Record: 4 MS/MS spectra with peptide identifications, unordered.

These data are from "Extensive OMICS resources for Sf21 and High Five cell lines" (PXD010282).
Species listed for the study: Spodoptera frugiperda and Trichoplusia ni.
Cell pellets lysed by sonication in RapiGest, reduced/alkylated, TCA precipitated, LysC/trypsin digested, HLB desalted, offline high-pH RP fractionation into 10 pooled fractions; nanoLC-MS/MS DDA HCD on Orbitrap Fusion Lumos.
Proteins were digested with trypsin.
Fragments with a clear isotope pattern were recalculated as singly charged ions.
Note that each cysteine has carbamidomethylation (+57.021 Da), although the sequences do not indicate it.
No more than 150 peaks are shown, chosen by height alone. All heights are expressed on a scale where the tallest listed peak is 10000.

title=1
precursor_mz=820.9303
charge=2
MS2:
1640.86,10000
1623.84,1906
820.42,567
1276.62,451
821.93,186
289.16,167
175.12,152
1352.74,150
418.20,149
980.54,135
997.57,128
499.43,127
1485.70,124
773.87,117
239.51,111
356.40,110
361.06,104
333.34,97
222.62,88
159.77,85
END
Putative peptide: RVGVNCVVLPEENR
Confidence: 90%
Calculated mass: 1639.8464 Da
Protein match: Lon protease homolog, mitochondrial (LOC113493795, A0A7E5VH18)
Taxon: Trichoplusia ni
Neutral mass: 1639.846 Da
Fragment annotation: 175.12 = y1 | 289.16 = y2 | 418.20 = y3 | 980.54 = b9-NH3 | 997.57 = b9 | 1640.86 = parent

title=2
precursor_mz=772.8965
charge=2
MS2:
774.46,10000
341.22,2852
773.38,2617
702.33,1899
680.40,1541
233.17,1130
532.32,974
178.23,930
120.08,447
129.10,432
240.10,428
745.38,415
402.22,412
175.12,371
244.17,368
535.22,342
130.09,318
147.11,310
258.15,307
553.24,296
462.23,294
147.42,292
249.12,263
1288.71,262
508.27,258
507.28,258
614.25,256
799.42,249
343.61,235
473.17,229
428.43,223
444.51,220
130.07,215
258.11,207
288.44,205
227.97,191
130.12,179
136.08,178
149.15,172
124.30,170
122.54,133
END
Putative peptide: EQETTYIPLEPPK
Confidence: 90%
Calculated mass: 1543.7770 Da
Protein match: Probable RNA-binding protein CG14230 (LOC113495090, A0A7E5VMD2)
Taxon: Trichoplusia ni
Neutral mass: 1543.778 Da
Fragment annotation: 129.10 = y1-H2O | 130.09 = y1-NH3 | 136.08 = imm(Y) | 147.11 = y1 | 240.10 = b2-H2O | 244.17 = y2 | 258.11 = b2 | 341.22 = y3 | 680.40 = y6

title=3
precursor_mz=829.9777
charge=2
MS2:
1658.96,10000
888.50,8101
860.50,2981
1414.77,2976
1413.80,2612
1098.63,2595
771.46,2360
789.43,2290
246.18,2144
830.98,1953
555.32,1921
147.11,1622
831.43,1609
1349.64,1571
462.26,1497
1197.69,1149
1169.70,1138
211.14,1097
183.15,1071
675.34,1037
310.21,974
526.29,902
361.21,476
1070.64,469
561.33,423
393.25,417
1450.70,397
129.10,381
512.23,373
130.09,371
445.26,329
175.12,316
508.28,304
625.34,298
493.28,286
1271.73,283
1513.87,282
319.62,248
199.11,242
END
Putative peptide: RLAVDYAVPLVTDVK
Confidence: 99%
Calculated mass: 1657.9403 Da
Neutral mass: 1657.941 Da
Fragment annotation: 129.10 = y1-H2O | 130.09 = y1-NH3 | 147.11 = y1 | 183.15 = int PL-CO | 211.14 = int PL | 246.18 = y2 | 310.21 = int VPL | 361.21 = y3 | 462.26 = y4 | 493.28 = b9^2 | 526.29 = int PLVTD | 555.32 = b5 | 561.33 = y5 | 771.46 = y7 | 789.43 = b7 | 860.50 = a8 | 888.50 = b8 | 1070.64 = a10 | 1098.63 = b10 | 1169.70 = a11 | 1197.69 = b11 | 1658.96 = parent

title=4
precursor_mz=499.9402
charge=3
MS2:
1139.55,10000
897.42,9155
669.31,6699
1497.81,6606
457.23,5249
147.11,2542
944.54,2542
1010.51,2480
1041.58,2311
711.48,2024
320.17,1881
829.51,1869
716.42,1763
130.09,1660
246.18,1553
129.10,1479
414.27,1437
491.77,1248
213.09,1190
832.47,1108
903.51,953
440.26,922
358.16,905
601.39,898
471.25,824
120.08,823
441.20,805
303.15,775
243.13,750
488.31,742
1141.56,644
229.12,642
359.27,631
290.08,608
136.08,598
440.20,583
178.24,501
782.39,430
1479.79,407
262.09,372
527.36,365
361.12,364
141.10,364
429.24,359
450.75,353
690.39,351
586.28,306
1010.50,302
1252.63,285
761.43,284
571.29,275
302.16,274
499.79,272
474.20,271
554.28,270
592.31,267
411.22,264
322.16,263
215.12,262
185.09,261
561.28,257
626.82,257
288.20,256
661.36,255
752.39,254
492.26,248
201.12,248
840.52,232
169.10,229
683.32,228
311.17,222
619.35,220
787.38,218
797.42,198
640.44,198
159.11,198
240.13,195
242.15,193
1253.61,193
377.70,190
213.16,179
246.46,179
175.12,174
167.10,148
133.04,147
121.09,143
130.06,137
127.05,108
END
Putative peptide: YRHPDLDIEIVK
Confidence: 99%
Calculated mass: 1496.7987 Da
Protein match: non-specific serine/threonine protein kinase (LOC113494461, A0A7E5VK74)
Taxon: Trichoplusia ni
Neutral mass: 1496.799 Da
Fragment annotation: 129.10 = y1-H2O | 130.09 = y1-NH3 | 136.08 = imm(Y) | 147.11 = y1 | 185.09 = int PD-CO | 213.09 = int PD | 213.16 = int IV | 229.12 = b3^2 | 243.13 = int IE | 246.18 = y2 | 302.16 = b2-H2O | 303.15 = b2-NH3 | 320.17 = b2 | 358.16 = int DIE | 359.27 = y3 | 429.24 = a3 | 440.20 = b3-NH3 | 441.20 = int PDLD | 457.23 = b3 | 471.25 = int LDIE | 488.31 = y4 | 554.28 = b4 | 561.28 = b9-H2O^2 | 601.39 = y5 | 626.82 = b10^2 | 669.31 = b5 | 683.32 = int PDLDIE | 716.42 = y6 | 782.39 = b6 | 829.51 = y7 | 897.42 = b7 | 944.54 = y8 | 1010.51 = b8 | 1041.58 = y9 | 1139.55 = b9 | 1252.63 = b10 | 1497.81 = parent